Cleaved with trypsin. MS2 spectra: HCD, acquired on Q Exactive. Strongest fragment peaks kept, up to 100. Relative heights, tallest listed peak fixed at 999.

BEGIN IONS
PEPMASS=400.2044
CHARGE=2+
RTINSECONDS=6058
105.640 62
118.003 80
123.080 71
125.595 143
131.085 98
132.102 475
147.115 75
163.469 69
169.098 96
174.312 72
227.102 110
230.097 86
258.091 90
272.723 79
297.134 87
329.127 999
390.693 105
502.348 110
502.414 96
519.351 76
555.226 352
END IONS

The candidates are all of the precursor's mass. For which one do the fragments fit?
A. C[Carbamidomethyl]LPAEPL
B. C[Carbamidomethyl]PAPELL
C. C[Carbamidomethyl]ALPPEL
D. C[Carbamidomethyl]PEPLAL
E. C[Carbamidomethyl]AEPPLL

Candidate B: C[Carbamidomethyl]PAPELL. Matched b and y ions: 1 for A, 4 for B, 1 for C, 2 for D and 2 for E.

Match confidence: very likely
Peak assignments:
* 132.102 = y_1
* 169.098 = internal PA
* 227.102 = internal PE
* 230.097 = a_2
* 258.091 = b_2
* 329.127 = b_3
* 555.226 = b_5